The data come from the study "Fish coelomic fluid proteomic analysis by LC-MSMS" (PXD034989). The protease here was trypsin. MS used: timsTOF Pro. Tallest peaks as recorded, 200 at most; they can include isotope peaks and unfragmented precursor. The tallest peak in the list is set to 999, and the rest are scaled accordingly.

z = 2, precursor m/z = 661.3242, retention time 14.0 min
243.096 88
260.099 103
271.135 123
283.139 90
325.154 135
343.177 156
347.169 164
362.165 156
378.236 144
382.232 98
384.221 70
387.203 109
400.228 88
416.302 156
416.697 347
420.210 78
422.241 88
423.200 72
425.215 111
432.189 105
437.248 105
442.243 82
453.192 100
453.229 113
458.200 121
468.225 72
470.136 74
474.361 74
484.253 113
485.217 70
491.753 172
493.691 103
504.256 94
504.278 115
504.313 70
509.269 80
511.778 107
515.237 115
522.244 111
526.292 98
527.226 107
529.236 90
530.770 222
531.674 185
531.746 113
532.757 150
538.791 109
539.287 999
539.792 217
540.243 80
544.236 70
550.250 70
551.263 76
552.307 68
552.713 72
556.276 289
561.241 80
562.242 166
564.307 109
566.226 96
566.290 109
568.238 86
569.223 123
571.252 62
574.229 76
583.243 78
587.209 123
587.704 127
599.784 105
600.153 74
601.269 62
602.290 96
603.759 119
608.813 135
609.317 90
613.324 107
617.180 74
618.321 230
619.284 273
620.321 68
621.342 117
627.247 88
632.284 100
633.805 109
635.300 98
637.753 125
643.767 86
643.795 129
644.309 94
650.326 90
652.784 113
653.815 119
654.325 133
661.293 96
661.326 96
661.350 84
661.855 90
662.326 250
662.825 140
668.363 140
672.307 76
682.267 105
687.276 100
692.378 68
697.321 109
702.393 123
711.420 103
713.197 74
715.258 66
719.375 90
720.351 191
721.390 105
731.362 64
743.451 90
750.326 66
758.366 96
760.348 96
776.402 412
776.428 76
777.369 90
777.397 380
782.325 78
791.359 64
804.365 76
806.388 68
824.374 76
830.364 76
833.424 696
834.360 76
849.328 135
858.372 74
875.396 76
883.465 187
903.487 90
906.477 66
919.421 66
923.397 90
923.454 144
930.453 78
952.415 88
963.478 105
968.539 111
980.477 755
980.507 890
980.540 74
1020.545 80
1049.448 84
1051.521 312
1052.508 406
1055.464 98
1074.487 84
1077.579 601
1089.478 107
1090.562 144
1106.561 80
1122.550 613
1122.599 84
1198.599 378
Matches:
1) AQAAGFGTNANATK (confidence 99%)
Modified residues: none
Molecular formula: C55H88N18O20
Intensity explained: 15%
Cleavages seen: 9 of 13
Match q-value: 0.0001
Order not fixed by the main ion series: A1-Q2, A10-A12, T13-K14
Fragment ions: y10 (980.48); y12 (1122.55); y8 (776.40); y11 (1051.52); y6 (618.32); y9 (923.45); b4-NH3 (325.15); b3 (271.14); y5 (504.28); y9-H2O 2+ (453.23); parent 2+ (661.33); y8-H2O (758.37); b6-NH3 (529.24); y7 (719.38); b12 (1074.49)